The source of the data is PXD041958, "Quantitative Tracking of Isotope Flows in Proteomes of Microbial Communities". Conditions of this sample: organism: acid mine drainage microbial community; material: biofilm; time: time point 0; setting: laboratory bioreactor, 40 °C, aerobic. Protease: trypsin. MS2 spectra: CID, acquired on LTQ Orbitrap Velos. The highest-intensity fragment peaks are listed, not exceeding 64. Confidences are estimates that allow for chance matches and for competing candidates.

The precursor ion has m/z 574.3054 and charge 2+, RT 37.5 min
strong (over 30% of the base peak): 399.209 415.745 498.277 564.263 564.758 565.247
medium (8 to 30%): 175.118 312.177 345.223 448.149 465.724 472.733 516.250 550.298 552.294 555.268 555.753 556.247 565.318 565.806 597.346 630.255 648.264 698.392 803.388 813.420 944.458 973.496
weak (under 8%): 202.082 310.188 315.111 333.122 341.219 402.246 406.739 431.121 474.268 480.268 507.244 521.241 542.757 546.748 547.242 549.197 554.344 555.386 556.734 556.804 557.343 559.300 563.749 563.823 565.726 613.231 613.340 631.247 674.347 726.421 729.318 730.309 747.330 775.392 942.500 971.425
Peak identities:
  175.118 y1
  345.223 y3
  474.268 y4
  415.745 y7²⁺
  480.268 y8²⁺
  674.347 b6
  803.388 b7
  973.496 b9
  613.340 y5-NH3
  726.421 y6-NH3
  406.739 y7-H2O²⁺
  942.500 y8-NH3
  775.392 a7
Assignment: STESIRQ[+0.9840]GIR (secure)
Mods: deamidation on Q7
Molecular formula: C46H82N16O18
Precursor mass error: -2.7 ppm
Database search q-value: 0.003